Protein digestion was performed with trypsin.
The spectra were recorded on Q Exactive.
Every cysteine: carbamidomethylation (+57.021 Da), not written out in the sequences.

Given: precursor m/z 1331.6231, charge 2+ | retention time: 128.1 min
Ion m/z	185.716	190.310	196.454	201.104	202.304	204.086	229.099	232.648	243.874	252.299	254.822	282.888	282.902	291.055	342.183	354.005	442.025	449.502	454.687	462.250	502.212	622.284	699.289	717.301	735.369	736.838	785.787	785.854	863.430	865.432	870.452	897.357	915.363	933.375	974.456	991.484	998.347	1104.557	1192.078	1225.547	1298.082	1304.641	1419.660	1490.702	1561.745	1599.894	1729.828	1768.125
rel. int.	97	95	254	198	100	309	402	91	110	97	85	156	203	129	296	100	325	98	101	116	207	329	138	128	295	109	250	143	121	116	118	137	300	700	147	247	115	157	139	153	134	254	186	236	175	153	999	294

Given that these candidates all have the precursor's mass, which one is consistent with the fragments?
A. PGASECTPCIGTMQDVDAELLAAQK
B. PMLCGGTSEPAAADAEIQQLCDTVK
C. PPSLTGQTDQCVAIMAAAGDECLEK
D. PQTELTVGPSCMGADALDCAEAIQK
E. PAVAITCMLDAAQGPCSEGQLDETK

Candidate B: PMLCGGTSEPAAADAEIQQLCDTVK. Series b and y, matched ions: 0 for A, 17 for B, 0 for C, 1 for D and 0 for E.

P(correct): 90%
Labelled peaks: 1729.828 y16; 933.375 b9; 229.099 b2; 622.284 y5; 915.363 b9-H2O; 342.183 b3; 735.369 y6; 1304.641 y11; 991.484 y8; 1490.702 y13; 502.212 b4; 201.104 a2; 1419.660 y12; 1561.745 y14; 1104.557 y9; 974.456 y8-NH3; 699.289 b7-H2O; 717.301 b7; 863.430 y7; 462.250 y4; 865.432 y16++